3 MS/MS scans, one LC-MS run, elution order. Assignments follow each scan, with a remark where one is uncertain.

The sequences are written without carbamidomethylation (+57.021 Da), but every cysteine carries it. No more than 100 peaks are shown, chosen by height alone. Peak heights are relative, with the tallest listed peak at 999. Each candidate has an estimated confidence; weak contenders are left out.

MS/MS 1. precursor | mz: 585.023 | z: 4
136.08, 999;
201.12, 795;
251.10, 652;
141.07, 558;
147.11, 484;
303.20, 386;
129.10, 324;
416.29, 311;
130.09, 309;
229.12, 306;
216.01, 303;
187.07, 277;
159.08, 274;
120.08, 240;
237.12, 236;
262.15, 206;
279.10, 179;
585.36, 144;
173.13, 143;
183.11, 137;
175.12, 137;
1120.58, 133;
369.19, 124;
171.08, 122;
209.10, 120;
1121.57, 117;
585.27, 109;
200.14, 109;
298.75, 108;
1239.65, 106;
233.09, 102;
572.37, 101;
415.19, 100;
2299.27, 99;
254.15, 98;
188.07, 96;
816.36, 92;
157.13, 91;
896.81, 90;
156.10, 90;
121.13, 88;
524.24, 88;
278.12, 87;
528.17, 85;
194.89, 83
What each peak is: no assignments
Proposed peptides: unidentified

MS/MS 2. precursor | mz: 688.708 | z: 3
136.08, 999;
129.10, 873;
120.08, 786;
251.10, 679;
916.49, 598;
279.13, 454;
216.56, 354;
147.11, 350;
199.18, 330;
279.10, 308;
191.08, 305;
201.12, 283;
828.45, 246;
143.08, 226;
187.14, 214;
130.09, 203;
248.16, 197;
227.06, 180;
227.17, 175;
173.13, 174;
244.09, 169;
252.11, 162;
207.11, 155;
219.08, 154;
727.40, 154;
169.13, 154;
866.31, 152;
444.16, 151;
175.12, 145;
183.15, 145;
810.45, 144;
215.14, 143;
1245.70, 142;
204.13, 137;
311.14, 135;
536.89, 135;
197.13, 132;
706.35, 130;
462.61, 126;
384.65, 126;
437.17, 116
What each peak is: no assignments
Proposed peptides: unassigned

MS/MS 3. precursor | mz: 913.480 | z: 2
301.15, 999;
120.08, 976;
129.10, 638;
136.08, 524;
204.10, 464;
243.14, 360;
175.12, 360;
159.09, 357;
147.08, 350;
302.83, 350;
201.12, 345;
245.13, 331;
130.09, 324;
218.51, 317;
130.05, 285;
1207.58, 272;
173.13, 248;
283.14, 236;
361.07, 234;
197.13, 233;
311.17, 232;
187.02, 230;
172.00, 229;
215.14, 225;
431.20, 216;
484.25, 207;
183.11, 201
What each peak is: no assignments
Proposed peptides: no confident match

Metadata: Species in the dataset: Candida albicans and Proteus mirabilis HI4320. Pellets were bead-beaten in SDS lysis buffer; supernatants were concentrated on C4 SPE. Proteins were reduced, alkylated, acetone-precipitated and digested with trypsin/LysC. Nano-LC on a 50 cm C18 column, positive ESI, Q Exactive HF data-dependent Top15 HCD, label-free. Sample conditions: strain: HI4320; medium: KBM cell culture medium; treatment: none (unconditioned medium); time: 5 h. Peptides were produced with trypsin as the protease. Source instrument: Q Exactive HF.